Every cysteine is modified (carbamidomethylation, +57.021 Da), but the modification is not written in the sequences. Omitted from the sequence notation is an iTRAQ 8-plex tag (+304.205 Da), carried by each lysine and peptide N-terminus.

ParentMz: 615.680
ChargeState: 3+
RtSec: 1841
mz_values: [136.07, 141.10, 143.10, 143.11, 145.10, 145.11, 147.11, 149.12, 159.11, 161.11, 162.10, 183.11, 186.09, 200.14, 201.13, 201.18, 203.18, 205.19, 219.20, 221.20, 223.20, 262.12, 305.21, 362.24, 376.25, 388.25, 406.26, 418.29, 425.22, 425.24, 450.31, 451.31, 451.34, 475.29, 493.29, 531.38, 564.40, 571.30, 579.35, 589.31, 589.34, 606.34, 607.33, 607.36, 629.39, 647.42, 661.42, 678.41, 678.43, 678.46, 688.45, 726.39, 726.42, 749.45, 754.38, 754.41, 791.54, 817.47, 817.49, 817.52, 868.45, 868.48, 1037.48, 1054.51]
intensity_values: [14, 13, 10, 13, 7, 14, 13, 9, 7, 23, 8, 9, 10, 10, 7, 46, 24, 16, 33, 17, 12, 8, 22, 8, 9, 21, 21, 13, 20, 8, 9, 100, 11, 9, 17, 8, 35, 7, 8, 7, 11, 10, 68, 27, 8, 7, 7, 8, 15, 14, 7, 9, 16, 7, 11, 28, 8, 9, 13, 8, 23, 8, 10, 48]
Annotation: 305.21 is cleaved tag | 406.26 is b1 | 451.31 is y1 | 475.29 is b2-H2O | 493.29 is b2 | 564.40 is y2 | 607.33 is b3 | 661.42 is y3-NH3 | 678.46 is y3 | 754.41 is b4 | 791.54 is y4 | 868.45 is b5 | 1037.48 is b7-NH3 | 1054.51 is b7
Top candidate: TSNFNADINLK (0.99)
Modified residues: only the fixed ones; Monoisotopic mass: 1844.0253 Da; Intensity explained: 40%; Source protein: Complement component C9 (C9, A0ABI8A5A3); Protein positions: 232-242; Measured neutral mass: 1844.018 Da; Order taken from the database: A6-D7

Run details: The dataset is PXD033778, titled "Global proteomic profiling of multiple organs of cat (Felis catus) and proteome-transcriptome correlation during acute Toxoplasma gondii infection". Sample organism: Felis catus. Proteins were digested with trypsin. Instrument for these spectra: TripleTOF 5600.